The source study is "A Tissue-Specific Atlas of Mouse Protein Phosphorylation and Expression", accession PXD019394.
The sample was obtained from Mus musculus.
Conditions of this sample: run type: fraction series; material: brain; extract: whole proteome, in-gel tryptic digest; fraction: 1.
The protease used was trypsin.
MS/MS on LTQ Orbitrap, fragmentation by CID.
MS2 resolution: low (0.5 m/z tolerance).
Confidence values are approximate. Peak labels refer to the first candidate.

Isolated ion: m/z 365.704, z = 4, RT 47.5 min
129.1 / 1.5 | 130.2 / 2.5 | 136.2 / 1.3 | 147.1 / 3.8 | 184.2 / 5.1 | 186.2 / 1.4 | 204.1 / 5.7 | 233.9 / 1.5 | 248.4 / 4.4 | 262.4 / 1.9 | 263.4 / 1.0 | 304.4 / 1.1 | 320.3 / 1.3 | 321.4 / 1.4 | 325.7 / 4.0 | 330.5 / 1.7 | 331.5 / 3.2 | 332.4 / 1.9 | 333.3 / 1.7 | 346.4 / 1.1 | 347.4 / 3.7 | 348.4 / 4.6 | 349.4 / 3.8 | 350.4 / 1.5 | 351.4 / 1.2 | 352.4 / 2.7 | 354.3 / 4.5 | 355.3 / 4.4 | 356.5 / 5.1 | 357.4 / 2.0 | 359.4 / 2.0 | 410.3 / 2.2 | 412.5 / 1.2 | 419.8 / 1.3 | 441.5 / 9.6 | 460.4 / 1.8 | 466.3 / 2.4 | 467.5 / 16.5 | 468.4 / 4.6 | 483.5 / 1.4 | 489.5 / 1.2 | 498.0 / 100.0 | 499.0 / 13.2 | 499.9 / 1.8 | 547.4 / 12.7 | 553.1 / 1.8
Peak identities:
147.1: y1
204.1: y2
184.2: y3^2
466.3: y4
441.5: b7^2
498.0: b8^2
547.4: b9^2
130.2: y1-NH3
Candidate peptides: {"KPEHELFLVYGK": 0.99}
Modified residues: none | Molecular formula: C70H106N16O18 | Calculated mass: 1458.7871 Da | Matched intensity: 56% | Bond coverage: 5 of 11 | Measured neutral mass: 1458.787 Da | Stretches of unproven order: K1-F7